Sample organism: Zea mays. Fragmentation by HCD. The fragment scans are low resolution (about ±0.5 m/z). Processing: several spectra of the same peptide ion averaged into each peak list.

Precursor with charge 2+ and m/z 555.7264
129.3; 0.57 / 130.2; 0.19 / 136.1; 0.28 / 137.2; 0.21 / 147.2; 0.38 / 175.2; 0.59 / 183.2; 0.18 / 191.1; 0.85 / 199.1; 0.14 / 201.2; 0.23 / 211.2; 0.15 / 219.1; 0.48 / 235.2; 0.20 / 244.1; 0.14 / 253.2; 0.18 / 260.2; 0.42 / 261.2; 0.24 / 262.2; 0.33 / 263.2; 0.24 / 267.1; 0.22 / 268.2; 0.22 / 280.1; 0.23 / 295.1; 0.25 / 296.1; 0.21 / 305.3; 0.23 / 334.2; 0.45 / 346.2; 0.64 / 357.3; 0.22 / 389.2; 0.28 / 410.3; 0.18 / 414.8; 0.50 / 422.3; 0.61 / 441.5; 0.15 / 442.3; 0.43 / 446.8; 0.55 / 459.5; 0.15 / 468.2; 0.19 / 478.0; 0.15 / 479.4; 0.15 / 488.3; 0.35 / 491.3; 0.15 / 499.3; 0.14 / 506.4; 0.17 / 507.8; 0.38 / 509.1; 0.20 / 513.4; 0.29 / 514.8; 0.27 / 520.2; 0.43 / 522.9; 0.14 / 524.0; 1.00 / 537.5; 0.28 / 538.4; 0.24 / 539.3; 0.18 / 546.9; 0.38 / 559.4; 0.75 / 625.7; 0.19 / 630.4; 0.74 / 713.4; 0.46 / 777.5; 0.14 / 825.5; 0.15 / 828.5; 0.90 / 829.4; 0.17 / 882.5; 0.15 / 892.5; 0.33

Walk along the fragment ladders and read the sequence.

At charge 2+, a precursor m/z of 555.7264 gives a neutral mass of 1109.438 Da.

y ladder (C-terminus first), start = water + proton (19.018):
y1 175.2: +156.2 = R
y2 262.2: +87.0 = S
y 422.3: +160.1 = a gap, perhaps C + G
y 559.4: +137.1 = H
y 630.4: +71.0 = A
y 777.5: +147.1 = maybe F, or M(+15.99)
y 892.5: +115.0 = D
Subtract the last y ion from the whole peptide (MH+): 217.9 = a gap, perhaps A + F, or A + M(+15.99), or C + D, or M + S

We read the b series from the N-terminus, starting from a proton (1.007):
b2 219.1: +218.1 = a gap, perhaps A + F, or A + M(+15.99), or C + D, or M + S
b3 334.2: +115.1 = D

Reading, N- to C-terminus: [218.1]D[147.1]AH[160.1]SR (unresolved stretches are given as masses).

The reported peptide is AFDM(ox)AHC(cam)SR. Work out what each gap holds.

- AF: calculated 218.106, observed 218.1
- M(ox): calculated 147.035, observed 147.1
- C(cam): calculated 160.031, observed 160.1
The peptide's calculated mass is 1109.438 Da.

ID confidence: confident
Peak assignments: 175.2 is y1+ | 262.2 is y2+ | 422.3 is y3+ | 559.4 is y4+ | 630.4 is y5+ | 777.5 is y6+ | 892.5 is y7+ | 446.8 is y7++ | 520.2 is y8++ | 219.1 is b2+ | 334.2 is b3+ | 244.1 is y2-H2O+ | 201.2 is b2-H2O+ | 191.1 is a2+ | 546.9 is p-H2O++